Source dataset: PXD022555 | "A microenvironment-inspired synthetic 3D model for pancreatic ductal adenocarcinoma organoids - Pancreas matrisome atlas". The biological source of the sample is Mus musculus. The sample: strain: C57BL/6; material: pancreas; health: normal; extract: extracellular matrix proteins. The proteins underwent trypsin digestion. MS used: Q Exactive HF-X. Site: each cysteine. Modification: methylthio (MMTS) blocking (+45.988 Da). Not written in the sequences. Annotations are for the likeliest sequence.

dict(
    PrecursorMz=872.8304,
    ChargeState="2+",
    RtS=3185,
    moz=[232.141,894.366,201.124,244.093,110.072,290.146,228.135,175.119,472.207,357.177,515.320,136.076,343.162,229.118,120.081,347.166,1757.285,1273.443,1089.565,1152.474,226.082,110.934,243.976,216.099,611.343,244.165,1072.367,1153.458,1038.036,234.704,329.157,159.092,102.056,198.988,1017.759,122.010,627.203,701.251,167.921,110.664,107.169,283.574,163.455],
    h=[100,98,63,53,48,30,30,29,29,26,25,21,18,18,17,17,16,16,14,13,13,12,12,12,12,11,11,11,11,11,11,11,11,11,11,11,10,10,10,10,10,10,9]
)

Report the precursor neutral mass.
Result 1743.646 Da; calc: (m/z − 1.00728) × 2.

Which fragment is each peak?
102.056 -> imm(E), 175.119 -> y1, 201.124 -> a2, 216.099 -> int(NE-CO), 226.082 -> int(NE-H2O), 228.135 -> int(IN), 229.118 -> b2, 232.141 -> y2, 244.093 -> int(NE), 329.157 -> y3-H2O, 343.162 -> b3, 347.166 -> y3, 357.177 -> int(INE), 472.207 -> b4, 627.203 -> y5, 894.366 -> y8, 1273.443 -> y11

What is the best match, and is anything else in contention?
DINECETPGICMN[+0.9840]GR [high]

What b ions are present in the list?
b2, b3 and b4.

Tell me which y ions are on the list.
y1, y2, y3, y5, y8 and y11.

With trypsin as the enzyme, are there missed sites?
There are none.